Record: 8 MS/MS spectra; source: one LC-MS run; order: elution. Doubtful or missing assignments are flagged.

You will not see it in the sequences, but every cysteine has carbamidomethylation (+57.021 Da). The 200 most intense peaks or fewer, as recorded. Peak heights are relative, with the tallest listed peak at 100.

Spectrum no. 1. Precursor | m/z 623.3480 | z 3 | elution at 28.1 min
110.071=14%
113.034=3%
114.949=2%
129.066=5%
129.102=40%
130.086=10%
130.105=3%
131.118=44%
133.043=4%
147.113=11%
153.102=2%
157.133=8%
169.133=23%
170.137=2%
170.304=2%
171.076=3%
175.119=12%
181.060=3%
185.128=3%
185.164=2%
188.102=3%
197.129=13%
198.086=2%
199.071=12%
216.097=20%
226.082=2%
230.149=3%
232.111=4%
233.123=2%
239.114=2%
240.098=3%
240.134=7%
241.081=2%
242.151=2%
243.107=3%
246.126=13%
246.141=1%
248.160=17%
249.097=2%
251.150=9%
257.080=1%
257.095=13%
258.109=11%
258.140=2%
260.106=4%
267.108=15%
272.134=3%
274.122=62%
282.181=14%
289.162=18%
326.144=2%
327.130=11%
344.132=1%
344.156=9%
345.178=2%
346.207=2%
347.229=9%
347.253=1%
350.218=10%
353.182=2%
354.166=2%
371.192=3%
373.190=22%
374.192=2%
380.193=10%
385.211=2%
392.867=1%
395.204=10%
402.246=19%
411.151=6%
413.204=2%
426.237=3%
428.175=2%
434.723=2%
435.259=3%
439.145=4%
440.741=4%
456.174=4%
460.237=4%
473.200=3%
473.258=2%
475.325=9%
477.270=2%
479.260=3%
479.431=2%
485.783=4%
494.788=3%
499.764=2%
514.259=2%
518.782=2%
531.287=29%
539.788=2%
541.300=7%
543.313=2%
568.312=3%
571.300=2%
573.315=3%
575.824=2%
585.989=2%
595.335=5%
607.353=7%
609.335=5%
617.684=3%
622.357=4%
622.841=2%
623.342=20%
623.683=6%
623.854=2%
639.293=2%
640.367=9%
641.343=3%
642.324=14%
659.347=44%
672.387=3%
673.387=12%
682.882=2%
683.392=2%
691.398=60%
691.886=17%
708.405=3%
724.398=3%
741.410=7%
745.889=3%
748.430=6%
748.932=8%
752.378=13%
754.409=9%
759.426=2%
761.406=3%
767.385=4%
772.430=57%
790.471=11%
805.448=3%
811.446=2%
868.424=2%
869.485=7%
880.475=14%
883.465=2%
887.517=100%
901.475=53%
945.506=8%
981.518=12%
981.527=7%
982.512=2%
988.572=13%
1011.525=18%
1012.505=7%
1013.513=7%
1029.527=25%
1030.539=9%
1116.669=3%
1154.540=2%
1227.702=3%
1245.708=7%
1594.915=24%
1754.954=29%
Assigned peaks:
y1: 147.113
y2: 248.160
y3: 347.229
y4: 475.325
y6: 691.398
y6^2: 346.207
y7: 790.471
y8: 887.517
y9: 988.572
y9^2: 494.788
y10: 1116.669
y11: 1245.708
y12^2: 691.886
y13^2: 748.430
y14: 1594.915
y15: 1754.954
b2: 274.122
b3: 373.190
b6: 752.378
b7: 880.475
b7^2: 440.741
b8: 981.518
b9^2: 539.788
b13^2: 761.406
y1-18: 129.102
y1-17: 130.086
y2-18: 230.149
y6-18: 673.387
y8-18^2: 435.259
y9-18^2: 485.783
y11-18: 1227.702
y12-18^2: 682.882
a2: 246.126
int PV-28: 169.133
int PV: 197.129
int CV-28: 232.111
int HE-28: 239.114
int HE-18: 249.097
int LH: 251.150
int CV: 260.106
int HE: 267.108
int SEK: 345.178
int VLH: 350.218
int LHE: 380.193
int TPVS: 385.211
int HEK: 395.204
int PVSE: 413.204
int VLHE: 479.260
int PVSEK: 541.300
int PVSEKV: 640.367
imm(H): 110.071
imm(C(cam)): 133.043
y1-18 isotope: 130.105
int PV-28 isotope: 170.137
b3 isotope: 374.192
y13^2 isotope: 748.932
Top hit: LCVLHEKTPVSEKVTK
Certainty: confident, 99%
Neutral mass: 1867.022 Da

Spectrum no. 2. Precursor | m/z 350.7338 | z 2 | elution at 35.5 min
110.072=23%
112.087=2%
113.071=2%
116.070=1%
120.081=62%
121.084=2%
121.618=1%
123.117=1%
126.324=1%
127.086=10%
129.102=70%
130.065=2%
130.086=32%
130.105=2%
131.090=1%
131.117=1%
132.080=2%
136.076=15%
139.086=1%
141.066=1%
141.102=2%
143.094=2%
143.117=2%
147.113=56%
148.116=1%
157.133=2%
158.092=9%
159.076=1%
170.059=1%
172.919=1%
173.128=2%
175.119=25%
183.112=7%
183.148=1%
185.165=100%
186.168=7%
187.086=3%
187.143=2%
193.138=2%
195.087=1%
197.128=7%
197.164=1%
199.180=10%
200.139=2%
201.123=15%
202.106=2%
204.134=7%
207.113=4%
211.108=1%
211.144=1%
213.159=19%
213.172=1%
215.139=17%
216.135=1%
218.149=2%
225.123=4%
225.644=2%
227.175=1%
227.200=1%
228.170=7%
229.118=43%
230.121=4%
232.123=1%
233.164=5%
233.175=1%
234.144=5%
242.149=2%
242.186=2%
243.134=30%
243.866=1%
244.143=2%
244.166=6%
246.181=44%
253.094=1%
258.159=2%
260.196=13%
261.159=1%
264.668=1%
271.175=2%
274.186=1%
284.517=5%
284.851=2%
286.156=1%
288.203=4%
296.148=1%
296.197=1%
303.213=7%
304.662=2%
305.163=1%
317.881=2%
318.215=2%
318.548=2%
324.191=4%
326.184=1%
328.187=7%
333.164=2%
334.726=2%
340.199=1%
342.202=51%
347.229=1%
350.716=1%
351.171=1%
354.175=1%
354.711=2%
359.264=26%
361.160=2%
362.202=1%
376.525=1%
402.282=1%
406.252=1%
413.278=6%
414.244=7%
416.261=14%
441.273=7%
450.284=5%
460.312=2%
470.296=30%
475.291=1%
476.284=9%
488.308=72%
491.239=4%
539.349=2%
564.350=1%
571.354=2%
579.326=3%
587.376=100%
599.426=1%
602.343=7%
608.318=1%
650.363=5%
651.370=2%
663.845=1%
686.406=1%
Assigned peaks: nothing assigned
Top hit: unidentified
Neutral mass: 699.453 Da

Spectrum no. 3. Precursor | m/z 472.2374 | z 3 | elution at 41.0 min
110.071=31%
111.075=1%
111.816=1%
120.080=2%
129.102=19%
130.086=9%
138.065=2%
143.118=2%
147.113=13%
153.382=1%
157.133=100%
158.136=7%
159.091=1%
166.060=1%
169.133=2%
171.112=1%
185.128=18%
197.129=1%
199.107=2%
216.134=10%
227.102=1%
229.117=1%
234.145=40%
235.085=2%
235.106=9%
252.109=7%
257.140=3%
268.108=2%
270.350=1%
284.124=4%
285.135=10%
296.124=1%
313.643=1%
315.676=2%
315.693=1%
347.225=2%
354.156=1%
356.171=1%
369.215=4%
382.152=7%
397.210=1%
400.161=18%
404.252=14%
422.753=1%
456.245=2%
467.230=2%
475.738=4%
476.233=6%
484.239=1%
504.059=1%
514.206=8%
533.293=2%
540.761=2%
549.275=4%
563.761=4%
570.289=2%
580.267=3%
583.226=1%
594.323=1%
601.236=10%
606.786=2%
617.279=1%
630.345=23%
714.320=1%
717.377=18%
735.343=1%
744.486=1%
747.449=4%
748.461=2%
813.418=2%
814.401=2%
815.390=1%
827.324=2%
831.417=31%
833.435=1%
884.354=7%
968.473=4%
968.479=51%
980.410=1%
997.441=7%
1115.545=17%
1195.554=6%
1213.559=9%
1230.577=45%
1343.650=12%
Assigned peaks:
y1: 147.113
y2: 234.145
y3: 347.225
y4: 404.252
y5: 533.293
y6: 630.345
y6^2: 315.676
y7: 717.377
y8: 831.417
y9: 968.479
y10: 1115.545
y11: 1230.577
y12: 1343.650
b2: 185.128
y1-18: 129.102
y1-17: 130.086
y2-18: 216.134
y8-17: 814.401
y9-18^2: 475.738
y9-17^2: 476.233
y10-18^2: 549.275
y11-17: 1213.559
y11-18^2: 606.786
a2: 157.133
int GI-28: 143.118
int GI: 171.112
int PE-28: 199.107
int PE: 227.102
int LD: 229.117
int HN: 252.109
int FH-28: 257.140
int PEG: 284.124
int FH: 285.135
int PEGI: 397.210
int DFH: 400.161
int PEGIS: 484.239
int DFHN: 514.206
imm(H): 110.071
imm(F): 120.080
imm(H) isotope: 111.075
a2 isotope: 158.136
Top hit: ALDFHNSPEGISK
Certainty: confident, 99%
Neutral mass: 1413.690 Da

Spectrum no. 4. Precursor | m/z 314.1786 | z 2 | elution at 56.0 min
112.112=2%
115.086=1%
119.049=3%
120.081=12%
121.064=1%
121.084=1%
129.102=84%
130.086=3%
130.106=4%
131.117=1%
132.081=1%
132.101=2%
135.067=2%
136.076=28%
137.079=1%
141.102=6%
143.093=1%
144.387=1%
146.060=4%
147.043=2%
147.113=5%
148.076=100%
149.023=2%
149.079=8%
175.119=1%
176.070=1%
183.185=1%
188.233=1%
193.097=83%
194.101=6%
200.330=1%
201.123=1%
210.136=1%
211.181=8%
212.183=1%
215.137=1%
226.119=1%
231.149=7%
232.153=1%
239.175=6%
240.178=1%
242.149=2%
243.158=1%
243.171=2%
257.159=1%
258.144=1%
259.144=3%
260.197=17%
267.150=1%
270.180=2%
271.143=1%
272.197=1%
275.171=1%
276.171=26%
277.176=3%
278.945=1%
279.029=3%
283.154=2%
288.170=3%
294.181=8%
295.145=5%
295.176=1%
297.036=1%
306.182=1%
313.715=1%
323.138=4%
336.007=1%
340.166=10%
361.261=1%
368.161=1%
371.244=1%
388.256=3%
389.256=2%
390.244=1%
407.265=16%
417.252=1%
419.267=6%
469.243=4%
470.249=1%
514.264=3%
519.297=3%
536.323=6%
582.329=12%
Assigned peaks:
y1: 147.113
y2: 260.197
y4: 388.256
b5: 368.161
y1-18: 129.102
y1-17: 130.086
y2-17: 243.171
y1-18 isotope: 130.106
Top hit: [Gln->pyro-Glu]-QGAAGLK
Certainty: fairly confident, 90%
Neutral mass: 626.343 Da

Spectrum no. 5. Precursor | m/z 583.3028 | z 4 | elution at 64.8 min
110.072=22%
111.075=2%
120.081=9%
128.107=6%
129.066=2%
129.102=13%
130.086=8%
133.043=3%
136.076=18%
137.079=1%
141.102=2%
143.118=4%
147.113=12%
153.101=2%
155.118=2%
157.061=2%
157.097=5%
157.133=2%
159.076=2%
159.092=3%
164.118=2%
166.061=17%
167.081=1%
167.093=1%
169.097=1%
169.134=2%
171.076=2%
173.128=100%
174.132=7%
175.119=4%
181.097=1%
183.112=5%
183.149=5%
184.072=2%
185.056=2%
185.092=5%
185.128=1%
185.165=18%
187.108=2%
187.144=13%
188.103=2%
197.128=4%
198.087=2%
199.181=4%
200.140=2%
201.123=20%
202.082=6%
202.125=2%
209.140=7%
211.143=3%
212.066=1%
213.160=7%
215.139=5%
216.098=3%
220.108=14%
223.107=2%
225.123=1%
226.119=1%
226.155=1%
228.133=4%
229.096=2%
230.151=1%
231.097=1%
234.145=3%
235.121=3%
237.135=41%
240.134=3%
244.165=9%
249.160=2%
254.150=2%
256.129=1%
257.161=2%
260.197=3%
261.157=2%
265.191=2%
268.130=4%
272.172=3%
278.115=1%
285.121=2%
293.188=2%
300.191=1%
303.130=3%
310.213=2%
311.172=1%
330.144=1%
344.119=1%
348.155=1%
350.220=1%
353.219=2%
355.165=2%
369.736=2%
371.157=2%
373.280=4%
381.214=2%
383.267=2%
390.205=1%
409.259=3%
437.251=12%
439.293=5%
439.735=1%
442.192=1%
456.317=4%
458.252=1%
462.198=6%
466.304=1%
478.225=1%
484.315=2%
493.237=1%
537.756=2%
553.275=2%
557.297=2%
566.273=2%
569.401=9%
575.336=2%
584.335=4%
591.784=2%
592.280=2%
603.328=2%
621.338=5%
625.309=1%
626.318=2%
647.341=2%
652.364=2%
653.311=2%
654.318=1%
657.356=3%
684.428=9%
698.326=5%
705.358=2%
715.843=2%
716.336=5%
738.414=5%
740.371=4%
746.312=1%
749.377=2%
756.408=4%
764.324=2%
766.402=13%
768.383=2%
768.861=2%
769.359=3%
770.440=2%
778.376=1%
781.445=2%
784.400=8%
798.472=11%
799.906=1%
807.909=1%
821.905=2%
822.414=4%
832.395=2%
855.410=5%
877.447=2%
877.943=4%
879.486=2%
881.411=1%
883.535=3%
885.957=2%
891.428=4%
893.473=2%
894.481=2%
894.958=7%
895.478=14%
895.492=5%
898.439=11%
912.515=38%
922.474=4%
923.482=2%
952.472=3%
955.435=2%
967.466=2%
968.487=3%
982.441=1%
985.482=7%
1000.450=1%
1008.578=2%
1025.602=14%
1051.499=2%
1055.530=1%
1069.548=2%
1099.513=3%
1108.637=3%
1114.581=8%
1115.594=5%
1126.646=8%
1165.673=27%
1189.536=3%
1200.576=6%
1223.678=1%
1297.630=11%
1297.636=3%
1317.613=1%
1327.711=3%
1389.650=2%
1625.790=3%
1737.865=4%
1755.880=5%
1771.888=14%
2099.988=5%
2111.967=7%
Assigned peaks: nothing assigned
Top hit: no confident match
Neutral mass: 2329.182 Da

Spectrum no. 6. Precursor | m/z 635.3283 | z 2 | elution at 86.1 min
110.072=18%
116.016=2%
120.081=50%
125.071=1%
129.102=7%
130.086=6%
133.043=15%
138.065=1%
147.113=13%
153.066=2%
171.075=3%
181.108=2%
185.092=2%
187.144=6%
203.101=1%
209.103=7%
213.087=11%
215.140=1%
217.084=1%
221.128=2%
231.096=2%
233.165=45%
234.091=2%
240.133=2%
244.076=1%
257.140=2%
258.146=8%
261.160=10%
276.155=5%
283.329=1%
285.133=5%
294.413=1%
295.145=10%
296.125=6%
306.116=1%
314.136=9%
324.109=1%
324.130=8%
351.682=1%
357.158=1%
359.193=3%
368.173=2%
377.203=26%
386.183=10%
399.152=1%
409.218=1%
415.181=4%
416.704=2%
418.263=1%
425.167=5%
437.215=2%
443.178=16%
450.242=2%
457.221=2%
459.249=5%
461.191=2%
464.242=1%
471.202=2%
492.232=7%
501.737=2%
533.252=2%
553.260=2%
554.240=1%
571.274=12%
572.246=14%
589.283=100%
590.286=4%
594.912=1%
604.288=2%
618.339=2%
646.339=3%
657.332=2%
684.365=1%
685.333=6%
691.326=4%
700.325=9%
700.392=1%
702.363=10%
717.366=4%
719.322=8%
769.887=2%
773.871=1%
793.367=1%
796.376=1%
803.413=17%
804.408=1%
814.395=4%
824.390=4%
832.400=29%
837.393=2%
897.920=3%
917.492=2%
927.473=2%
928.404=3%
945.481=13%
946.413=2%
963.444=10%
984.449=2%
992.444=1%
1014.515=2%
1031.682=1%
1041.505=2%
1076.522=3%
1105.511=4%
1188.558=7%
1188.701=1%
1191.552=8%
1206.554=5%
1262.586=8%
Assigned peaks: nothing assigned
Top hit: none found
Neutral mass: 1268.642 Da

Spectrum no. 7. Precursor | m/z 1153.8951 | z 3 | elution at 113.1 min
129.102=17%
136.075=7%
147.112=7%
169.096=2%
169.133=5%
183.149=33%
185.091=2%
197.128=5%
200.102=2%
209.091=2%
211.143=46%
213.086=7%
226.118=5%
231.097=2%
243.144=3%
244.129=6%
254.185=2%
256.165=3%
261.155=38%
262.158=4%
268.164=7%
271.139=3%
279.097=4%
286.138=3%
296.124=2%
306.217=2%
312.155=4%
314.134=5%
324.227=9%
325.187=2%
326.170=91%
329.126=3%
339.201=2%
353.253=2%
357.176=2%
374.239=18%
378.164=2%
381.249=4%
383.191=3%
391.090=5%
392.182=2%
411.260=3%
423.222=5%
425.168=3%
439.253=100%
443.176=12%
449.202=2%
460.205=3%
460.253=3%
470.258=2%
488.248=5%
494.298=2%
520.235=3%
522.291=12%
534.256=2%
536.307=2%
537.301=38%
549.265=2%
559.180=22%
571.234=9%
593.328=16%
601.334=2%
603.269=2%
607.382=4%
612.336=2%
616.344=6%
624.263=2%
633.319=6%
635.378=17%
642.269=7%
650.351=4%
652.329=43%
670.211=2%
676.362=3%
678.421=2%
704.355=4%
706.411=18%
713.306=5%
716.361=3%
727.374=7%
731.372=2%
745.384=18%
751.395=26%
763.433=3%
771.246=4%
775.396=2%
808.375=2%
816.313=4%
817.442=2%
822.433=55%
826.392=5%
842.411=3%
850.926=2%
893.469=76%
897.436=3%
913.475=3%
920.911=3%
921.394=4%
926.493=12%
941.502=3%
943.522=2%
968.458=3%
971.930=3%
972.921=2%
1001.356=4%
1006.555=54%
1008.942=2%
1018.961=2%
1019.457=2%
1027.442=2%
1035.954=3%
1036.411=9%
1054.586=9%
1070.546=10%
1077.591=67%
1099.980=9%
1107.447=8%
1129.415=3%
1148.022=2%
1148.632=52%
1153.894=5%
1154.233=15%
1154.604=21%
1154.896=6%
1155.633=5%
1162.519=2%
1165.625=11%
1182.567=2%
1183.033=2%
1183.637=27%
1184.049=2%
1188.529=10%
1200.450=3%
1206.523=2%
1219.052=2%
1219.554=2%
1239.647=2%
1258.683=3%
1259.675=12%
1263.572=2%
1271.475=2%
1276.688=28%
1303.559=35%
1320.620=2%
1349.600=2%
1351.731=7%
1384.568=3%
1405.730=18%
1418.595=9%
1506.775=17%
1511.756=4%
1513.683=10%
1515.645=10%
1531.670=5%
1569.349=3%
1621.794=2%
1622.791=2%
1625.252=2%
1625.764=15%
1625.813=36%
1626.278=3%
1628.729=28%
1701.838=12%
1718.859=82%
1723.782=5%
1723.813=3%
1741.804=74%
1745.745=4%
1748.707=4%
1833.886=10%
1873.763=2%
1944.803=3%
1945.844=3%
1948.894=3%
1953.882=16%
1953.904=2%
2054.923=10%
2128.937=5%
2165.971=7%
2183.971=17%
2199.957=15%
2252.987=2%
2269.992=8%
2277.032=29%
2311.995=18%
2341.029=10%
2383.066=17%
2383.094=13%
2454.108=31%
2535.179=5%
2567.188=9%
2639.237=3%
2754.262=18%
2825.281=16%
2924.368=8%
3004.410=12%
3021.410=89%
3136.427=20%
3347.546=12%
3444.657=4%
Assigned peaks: nothing assigned
Top hit: unknown
Neutral mass: 3458.663 Da

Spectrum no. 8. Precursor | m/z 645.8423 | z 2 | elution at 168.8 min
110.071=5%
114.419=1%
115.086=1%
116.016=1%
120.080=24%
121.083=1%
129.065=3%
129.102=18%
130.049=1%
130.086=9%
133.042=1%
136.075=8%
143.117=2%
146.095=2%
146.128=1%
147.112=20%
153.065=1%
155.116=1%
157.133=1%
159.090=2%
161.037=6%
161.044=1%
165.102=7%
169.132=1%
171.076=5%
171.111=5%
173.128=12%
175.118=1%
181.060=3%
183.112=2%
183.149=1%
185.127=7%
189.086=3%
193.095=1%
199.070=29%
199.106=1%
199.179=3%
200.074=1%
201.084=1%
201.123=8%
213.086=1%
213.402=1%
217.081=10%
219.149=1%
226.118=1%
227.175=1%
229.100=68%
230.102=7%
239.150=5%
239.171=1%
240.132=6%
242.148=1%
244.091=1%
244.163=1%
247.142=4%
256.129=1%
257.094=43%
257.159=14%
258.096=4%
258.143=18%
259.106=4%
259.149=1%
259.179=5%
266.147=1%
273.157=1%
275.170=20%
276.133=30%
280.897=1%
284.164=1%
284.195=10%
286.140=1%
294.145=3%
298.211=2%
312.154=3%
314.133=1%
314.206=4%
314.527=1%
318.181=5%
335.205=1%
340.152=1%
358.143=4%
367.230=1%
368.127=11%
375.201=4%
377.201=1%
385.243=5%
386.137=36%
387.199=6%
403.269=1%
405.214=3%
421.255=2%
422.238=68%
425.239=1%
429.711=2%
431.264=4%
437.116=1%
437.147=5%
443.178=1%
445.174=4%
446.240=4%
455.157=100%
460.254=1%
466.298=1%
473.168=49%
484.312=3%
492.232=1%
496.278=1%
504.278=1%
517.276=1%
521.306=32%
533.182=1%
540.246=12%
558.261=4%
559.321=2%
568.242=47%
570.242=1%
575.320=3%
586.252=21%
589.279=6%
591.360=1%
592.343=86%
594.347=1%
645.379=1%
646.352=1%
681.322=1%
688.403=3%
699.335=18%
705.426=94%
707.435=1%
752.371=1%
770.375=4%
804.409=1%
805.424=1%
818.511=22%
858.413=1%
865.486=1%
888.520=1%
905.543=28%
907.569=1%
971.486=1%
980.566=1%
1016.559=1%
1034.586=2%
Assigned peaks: nothing assigned
Top hit: not identified
Neutral mass: 1289.670 Da

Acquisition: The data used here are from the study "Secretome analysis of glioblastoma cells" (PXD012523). Sample origin: Homo sapiens. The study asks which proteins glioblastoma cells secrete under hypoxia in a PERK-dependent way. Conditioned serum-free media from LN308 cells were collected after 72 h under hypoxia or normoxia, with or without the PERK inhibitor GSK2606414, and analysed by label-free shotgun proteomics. Experimental condition: strain: LN308 glioblastoma cell line; material: conditioned medium (secretome); medium: serum-free DMEM; extract: ethanol-precipitated proteins, tryptic digest. Proteolysis: trypsin. Mass spectrometer: Q Exactive.